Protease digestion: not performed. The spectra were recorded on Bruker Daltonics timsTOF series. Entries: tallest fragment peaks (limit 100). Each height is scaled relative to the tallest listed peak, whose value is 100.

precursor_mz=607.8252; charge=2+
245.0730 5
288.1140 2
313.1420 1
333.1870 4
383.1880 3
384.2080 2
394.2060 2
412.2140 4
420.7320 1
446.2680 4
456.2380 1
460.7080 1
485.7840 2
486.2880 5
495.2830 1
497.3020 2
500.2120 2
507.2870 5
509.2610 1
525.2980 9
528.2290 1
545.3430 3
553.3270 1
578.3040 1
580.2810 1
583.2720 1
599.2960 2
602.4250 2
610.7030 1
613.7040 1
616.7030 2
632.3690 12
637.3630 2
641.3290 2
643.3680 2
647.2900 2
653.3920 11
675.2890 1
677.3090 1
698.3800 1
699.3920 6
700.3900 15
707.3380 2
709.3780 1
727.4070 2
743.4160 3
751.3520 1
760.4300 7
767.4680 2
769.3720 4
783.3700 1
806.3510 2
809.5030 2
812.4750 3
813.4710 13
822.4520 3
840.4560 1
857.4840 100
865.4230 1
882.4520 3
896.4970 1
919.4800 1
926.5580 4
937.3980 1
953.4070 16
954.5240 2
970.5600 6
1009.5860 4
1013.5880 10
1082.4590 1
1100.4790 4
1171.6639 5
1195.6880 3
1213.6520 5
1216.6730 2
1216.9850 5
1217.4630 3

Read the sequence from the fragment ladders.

The neutral mass calculated from the precursor m/z 607.8252 and charge 2+ is 1213.636 Da.

y series, C-terminal residue first, counted from water plus a proton (19.018):
y2 333.1870: +314.1692 = a gap that fits K + W (order open)
y3 446.2680: +113.0810 = L/I
y4 545.3430: +99.0750 = V
y5 632.3690: +87.0260 = S
y6 760.4300: +128.0610 = Q
y7 857.4840: +97.0540 = P
y8 970.5600: +113.0760 = L/I
Beyond the last y ion, up to the whole peptide (MH+): 244.08 = a gap that fits D + E, or M(+15.99) + P (order open)

Series: b; read from: N-terminus; start: a proton (1.007):
b2 245.0730: +244.0657 = a gap that fits D + E (order open)
b? 583.2720: +338.1990 = residues left unassigned
b? 769.3720: +186.1000 = a gap that fits S + V (order open)
b? 882.4520: +113.0800 = L/I
From the end of the b ladder to the whole peptide (MH+, less water): 314.18 = a gap that fits K + W (order open)

So far the sequence reads <244.0657>LPQSVL<314.1692>, with masses in place of the unread parts. Mass does not tell L from I, so L stands for either.

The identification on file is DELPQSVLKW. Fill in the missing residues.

244.0657: DE, 244.070 by calculation
314.1692: KW, 314.174 by calculation
The whole peptide comes to 1213.634 Da, against 1213.636 measured.

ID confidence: secure
Peak identities:
y2 333.1870
y3 446.2680
y4 545.3430
y5 632.3690
y6 760.4300
y7 857.4840
y8 970.5600
y8 2+ 485.7840
b2 245.0730
b5 583.2720
b7 769.3720
b8 882.4520
y6-NH3 743.4160
y7-NH3 840.4560
y7-NH3 2+ 420.7320
b7-H2O 751.3520
b8-NH3 865.4230
p-NH3 2+ 599.2960
internal PQS 313.1420
internal PQSV 412.2140
internal PQSVL 525.2980
internal PQSVLK 653.3920